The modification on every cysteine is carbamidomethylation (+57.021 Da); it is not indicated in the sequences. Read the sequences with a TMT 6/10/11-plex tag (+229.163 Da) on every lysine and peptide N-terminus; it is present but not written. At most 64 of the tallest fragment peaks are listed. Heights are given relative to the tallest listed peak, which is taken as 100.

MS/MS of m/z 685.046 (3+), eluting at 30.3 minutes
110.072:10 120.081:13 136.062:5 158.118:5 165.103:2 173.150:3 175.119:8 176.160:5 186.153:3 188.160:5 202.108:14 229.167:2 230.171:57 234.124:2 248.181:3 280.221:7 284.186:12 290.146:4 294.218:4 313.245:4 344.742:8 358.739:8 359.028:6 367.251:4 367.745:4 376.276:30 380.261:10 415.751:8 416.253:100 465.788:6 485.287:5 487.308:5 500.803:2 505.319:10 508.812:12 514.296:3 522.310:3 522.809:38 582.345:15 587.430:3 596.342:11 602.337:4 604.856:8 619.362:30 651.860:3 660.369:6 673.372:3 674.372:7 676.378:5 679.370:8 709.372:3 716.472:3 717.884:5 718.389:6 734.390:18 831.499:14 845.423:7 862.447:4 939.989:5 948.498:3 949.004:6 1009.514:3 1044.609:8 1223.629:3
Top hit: KEDVNFQDNEK, 99%
Mods: only the fixed ones
Formula: C81[13C]12H148N19[15N]3O29
Matched intensity: 66%
Cleavages seen: 10 of 10
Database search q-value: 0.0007
Protein: Serine/threonine-protein phosphatase 6 regulatory ankyrin repeat subunit A (Ankrd28, Q505D1)
Location: 31-41
Protein's organism: Mus musculus
Neutral mass: 2052.116 Da
Fragment matches: 120.081 immonium F, 230.171 cleaved tag, 294.218 b1^2, 358.739 b2^2, 376.276 y1, 416.253 b3^2, 465.788 b4^2, 487.308 y2-H2O, 505.319 y2, 514.296 b5-NH3^2, 522.809 b5^2, 587.430 b1, 596.342 b6^2, 602.337 y3-NH3, 619.362 y3, 651.860 b7-NH3^2, 660.369 b7^2, 679.370 precursor-NH3^3, 709.372 b8-NH3^2, 716.472 b2, 717.884 b8^2, 718.389 b8^2 iso1, 734.390 y4, 831.499 b3, 845.423 y5-NH3, 862.447 y5, 1009.514 y6, 1044.609 b5

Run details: Sample origin: Mus musculus. Sample conditions: strain: C57BL/6 background; material: tibialis anterior muscle; health: mixed: healthy and Duchenne muscular dystrophy models; multiplexed genotypes: wild type, mdx, mdx52 (3 mice each); fraction: IEF fraction 39. enzyme=trypsin. Setup: Q Exactive, HCD.